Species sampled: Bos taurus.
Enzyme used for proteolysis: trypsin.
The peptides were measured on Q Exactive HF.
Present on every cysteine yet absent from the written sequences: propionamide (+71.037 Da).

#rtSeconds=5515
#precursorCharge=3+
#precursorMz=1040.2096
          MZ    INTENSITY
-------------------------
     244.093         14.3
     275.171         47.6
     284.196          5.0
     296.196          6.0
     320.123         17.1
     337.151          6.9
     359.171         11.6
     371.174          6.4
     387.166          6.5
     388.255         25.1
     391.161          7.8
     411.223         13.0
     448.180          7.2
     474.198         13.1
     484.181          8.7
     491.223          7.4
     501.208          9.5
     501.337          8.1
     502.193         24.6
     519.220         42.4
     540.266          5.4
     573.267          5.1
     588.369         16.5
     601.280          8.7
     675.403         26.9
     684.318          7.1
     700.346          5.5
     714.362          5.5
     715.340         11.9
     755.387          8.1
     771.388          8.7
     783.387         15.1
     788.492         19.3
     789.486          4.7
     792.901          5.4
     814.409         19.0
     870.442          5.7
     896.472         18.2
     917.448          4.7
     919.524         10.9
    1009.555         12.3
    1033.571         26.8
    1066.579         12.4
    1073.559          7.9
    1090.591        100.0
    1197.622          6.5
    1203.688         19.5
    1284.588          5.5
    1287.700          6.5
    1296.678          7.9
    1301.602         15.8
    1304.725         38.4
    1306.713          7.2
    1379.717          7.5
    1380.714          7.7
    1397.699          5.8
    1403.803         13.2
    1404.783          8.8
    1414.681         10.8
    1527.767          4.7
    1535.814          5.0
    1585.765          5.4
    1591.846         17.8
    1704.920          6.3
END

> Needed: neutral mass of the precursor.
Mass (neutral) 3117.607 Da, computed as (m/z − 1.00728) × 3.

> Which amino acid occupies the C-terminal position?
The residue is lysine (K).

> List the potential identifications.
GFDQAPVVDESGVILGMVTLGNMLSSLLAGK, 99%

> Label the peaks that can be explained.
y11+ at 1090.591, y3+ at 275.171, b5+ at 519.220, y13+ at 1304.725, y7+ at 675.403, y10+ at 1033.571, y4+ at 388.255, b5-NH3+ at 502.193, y12+ at 1203.688, y8+ at 788.492, b8+ at 814.409, y16+ at 1591.846, b3+ at 320.123, y6+ at 588.369, b13+ at 1301.602, int. DQ at 244.093, y14+ at 1403.803, int. PVVD at 411.223, b7+ at 715.340, int. NML at 359.171, y9+ at 919.524, b14+ at 1414.681, b5-H2O+ at 501.208, y5+ at 501.337, y11-NH3+ at 1073.559, int. FDQ at 391.161, a5+ at 491.223, b4+ at 448.180, y13-NH3+ at 1287.700, y17+ at 1704.920, int. PVV at 296.196, b13-NH3+ at 1284.588, int. PVVDE at 540.266, int. ILG at 284.196, b15+ at 1527.767

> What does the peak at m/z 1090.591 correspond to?
m/z 1090.591 is assigned as y11+, that is, the last 11 residues (GNMLSSLLAGK), charge 1+.